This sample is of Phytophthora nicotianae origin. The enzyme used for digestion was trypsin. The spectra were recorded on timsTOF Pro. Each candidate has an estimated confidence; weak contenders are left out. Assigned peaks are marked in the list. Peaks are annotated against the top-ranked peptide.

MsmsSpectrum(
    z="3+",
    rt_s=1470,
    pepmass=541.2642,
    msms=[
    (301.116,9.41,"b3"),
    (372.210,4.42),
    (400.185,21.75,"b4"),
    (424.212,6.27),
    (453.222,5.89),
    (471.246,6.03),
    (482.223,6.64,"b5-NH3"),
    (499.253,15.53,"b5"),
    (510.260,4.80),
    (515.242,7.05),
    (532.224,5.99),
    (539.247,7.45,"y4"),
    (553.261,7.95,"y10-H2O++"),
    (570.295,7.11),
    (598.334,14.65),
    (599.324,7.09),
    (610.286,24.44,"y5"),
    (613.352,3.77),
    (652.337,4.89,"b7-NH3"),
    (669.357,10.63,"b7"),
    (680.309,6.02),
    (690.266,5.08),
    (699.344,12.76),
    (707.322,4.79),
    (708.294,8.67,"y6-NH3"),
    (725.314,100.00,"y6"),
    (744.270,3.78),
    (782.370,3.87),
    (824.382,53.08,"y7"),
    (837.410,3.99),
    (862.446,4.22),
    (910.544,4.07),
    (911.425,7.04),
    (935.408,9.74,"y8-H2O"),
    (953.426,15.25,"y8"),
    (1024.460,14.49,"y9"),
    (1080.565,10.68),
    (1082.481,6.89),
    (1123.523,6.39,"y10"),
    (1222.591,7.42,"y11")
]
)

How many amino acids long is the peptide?
The peptide has 15 residues.

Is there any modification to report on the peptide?
Nope.

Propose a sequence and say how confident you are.
ADNVVVAEVDADNYK
Estimated confidence: very strong, 99%

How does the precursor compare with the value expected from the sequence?
The error is +4.7 ppm relative to the theoretical m/z of 541.2617.